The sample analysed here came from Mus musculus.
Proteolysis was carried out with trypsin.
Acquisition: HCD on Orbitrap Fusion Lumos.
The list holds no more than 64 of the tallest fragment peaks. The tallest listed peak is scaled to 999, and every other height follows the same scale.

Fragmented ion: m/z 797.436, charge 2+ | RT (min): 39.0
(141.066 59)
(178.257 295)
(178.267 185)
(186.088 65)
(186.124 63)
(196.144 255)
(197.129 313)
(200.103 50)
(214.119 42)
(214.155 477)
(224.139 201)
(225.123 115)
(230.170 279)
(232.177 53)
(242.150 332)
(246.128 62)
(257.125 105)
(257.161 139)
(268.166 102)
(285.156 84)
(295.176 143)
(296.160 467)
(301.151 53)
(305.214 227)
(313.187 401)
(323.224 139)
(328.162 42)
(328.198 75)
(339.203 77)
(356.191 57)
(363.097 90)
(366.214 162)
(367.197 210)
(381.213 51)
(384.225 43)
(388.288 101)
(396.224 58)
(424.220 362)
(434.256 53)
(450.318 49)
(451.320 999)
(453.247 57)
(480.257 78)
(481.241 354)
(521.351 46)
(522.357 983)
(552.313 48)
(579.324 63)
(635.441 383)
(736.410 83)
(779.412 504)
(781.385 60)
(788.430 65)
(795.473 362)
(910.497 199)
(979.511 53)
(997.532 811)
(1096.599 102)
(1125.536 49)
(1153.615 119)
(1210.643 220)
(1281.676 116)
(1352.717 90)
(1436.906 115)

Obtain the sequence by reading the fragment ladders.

Neutral mass 1592.857 Da (precursor m/z 797.436, 2+).

y series read C-terminus first; origin at water plus a proton (19.018):
y1 451.320: +432.302 = K(+304.21)
y2 522.357: +71.037 = A
y3 635.441: +113.084 = L/I
y4 795.473: +160.032 = C(+57.02)
y5 910.497: +115.024 = D
y6 997.532: +87.035 = S
y7 1096.599: +99.067 = V
y8 1153.615: +57.016 = G
y9 1210.643: +57.028 = G
y10 1281.676: +71.033 = A
y11 1352.717: +71.041 = A
Step from the last y ion to MH+: 241.15 = tentatively L/I + Q, order unknown

b ions in order from the N-terminus, measured from a proton (1.007):
b2 242.150: +241.143 = tentatively L/I + Q, order unknown
b3 313.187: +71.037 = A
b4 384.225: +71.038 = A

What the steps support is [241.143]AAGGVSDC(+57.02)LAK(+304.21); they leave the rest open. I and L are not distinguished.

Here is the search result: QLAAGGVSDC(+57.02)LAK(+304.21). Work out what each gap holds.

241.143: QL, 241.143 by calculation
The whole peptide comes to 1592.852 Da, against 1592.857 measured.

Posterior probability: 99%
What each peak is:
451.320 → y1
522.357 → y2
635.441 → y3
795.473 → y4
910.497 → y5
997.532 → y6
1096.599 → y7
1153.615 → y8
1210.643 → y9
1281.676 → y10
1352.717 → y11
242.150 → b2
313.187 → b3
384.225 → b4
979.511 → y6-H2O
224.139 → b2-H2O
225.123 → b2-NH3
295.176 → b3-H2O
296.160 → b3-NH3
366.214 → b4-H2O
367.197 → b4-NH3
424.220 → b5-NH3
480.257 → b6-H2O
481.241 → b6-NH3
579.324 → b7-H2O
781.385 → b9-H2O
1125.536 → b12-H2O
214.155 → a2
788.430 → p-H2O++
186.088 → int AGG
200.103 → int AAG
214.119 → int GGV
257.125 → int AAGG
285.156 → int AGGV
301.151 → int GGVS
363.097 → int SDC(+57.02)
305.214 → whole tag